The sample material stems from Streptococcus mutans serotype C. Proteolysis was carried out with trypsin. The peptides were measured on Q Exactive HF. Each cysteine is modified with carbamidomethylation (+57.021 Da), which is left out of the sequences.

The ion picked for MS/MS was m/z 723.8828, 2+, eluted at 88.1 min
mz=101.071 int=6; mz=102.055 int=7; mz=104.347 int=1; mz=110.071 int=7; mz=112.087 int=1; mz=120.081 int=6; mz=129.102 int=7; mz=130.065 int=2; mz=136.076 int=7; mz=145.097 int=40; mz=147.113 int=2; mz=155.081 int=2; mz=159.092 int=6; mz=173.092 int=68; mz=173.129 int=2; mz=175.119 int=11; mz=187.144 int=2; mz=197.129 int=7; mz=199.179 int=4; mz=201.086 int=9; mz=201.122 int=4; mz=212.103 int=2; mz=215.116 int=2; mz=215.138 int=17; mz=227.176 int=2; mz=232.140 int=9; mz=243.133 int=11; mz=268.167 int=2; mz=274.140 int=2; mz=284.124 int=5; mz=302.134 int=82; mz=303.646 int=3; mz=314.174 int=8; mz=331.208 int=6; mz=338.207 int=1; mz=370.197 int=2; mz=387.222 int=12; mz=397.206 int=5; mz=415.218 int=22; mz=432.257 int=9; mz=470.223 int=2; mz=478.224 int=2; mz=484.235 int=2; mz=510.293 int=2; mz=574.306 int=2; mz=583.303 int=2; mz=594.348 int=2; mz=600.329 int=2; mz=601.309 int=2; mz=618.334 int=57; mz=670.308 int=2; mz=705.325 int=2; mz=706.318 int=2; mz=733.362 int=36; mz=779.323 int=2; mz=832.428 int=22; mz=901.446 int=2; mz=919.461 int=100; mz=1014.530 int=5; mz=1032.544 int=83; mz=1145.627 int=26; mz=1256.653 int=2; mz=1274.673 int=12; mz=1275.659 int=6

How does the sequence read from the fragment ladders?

Precursor neutral mass is 1445.751 Da (m/z 723.8828, charge state 2+).

y series read C-terminus first; origin at water plus a proton (19.018):
y1 175.119: +156.101 = R
y2 232.140: +57.021 = G
y3 331.208: +99.068 = V
y4 432.257: +101.049 = T
y5 618.334: +186.077 = W
y6 733.362: +115.028 = D
y7 832.428: +99.066 = V
y8 919.461: +87.033 = S
y9 1032.544: +113.083 = L/I
y10 1145.627: +113.083 = L/I
y11 1274.673: +129.046 = E
Subtracting the last y ion from MH+: 172.09 = a mass that would fit A + T

Reading from the N-terminal end, the b series starts at a proton (1.007):
b2 173.092: +172.085 = a mass that would fit A + T
b3 302.134: +129.042 = E
b4 415.218: +113.084 = L/I

Partial sequence: [172.085]ELLSVDWTVGR. Each L may be isoleucine.

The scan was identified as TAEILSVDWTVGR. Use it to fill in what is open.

TA accounts for the 172.085 gap (calc. 172.085).
Calculated mass 1445.751 Da; observed 1445.751 Da.

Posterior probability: 99%
Fragment annotation: 102.055 = E immonium, 112.087 = R-NH3 immonium, 145.097 = a2, 155.081 = b2-H2O, 159.092 = W immonium, 173.092 = b2, 173.129 = internal LS-CO, 175.119 = y1, 199.179 = internal IL-CO, 201.086 = internal AE, 201.122 = internal LS, 215.116 = y2-NH3, 215.138 = internal EI-CO, 227.176 = internal IL, 232.140 = y2, 243.133 = internal EI, 274.140 = a3, 284.124 = b3-H2O, 302.134 = b3, 331.208 = y3, 387.222 = a4, 397.206 = b4-H2O, 415.218 = b4, 432.257 = y4, 510.293 = b5-H2O, 600.329 = y5-H2O, 601.309 = y5-NH3, 618.334 = y5, 733.362 = y6, 832.428 = y7, 901.446 = y8-H2O, 919.461 = y8, 1014.530 = y9-H2O, 1032.544 = y9, 1145.627 = y10, 1256.653 = y11-H2O, 1274.673 = y11